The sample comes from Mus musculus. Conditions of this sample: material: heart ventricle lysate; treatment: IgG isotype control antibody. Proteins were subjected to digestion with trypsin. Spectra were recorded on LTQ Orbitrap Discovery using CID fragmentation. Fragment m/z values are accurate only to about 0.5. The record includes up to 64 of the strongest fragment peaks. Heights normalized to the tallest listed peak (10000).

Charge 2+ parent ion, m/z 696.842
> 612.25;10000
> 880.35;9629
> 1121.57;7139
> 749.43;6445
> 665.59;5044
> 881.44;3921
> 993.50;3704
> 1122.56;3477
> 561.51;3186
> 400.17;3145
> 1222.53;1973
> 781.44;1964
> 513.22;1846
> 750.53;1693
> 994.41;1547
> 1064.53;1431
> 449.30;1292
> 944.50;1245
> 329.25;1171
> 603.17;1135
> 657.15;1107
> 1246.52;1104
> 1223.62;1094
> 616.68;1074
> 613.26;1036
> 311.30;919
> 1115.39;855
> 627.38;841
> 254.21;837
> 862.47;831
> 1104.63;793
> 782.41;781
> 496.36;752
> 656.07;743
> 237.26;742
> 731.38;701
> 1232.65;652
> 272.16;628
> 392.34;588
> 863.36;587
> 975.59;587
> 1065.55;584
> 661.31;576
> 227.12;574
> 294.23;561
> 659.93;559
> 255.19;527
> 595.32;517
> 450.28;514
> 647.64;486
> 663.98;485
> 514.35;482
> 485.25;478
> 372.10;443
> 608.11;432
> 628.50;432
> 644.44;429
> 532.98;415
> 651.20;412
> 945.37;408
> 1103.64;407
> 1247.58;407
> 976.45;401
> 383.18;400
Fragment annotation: {"392.34": "y3 +NMK", "449.30": "y4 +G", "612.25": "y5 +Y", "749.43": "y6 +H", "880.35": "y7 +M", "993.50": "y8 +I", "1064.53": "y9 +A", "532.98": "y9++", "1121.57": "y10 +G", "561.51": "y10++", "1222.53": "y11 +T", "272.16": "b2 +[Carbamidomethyl]-LT", "329.25": "b3 +G", "400.17": "b4 +A", "513.22": "b5 +I", "644.44": "b6 +M", "781.44": "b7 +H", "944.50": "b8 +Y", "1115.39": "b10 +GN", "1246.52": "b11 +M", "595.32": "y5-NH3", "731.38": "y6-H2O", "1104.63": "y10-NH3", "254.21": "b2-H2O", "311.30": "b3-H2O", "485.25": "a5", "450.28": "y4 isotope", "514.35": "b5 isotope", "613.26": "y5 isotope", "750.53": "y6 isotope", "782.41": "b7 isotope", "881.44": "y7 isotope", "945.37": "b8 isotope", "994.41": "y8 isotope", "1065.55": "y9 isotope", "1122.56": "y10 isotope", "1223.62": "y11 isotope", "1247.58": "b11 isotope"}
Proposed peptide: [Carbamidomethyl]-LTGAIMHYGNMK (0.80)